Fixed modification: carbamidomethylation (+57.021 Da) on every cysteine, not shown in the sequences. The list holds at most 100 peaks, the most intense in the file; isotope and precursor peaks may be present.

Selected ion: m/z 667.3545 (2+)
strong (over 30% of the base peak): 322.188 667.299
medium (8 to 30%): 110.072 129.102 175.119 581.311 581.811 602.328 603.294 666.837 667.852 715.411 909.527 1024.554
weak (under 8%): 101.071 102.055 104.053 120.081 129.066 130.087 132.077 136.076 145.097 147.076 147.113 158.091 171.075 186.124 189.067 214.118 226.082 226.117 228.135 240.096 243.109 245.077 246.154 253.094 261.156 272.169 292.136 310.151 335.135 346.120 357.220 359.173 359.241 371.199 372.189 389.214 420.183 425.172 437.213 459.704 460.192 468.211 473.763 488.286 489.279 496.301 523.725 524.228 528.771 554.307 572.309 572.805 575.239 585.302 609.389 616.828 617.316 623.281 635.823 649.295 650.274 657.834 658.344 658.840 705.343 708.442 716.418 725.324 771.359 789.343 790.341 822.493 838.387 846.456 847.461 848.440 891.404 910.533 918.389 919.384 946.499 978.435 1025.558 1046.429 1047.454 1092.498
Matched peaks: none
Call: no peptide assigned
Measured neutral mass: 1332.694 Da

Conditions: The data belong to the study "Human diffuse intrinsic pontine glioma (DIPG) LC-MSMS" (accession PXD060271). Biological source: Homo sapiens. Whole cell lysates pulled down with anti-Flag affinity gel; eluates run on SDS-PAGE, Coomassie-stained, all bands excised and in-gel digested; LC-MS/MS on Q Exactive HF; proteins searched against human UniProt at 1% FDR. Digestion of the proteins employed trypsin. Peptides were fragmented with HCD and the spectra were recorded on Q Exactive HF.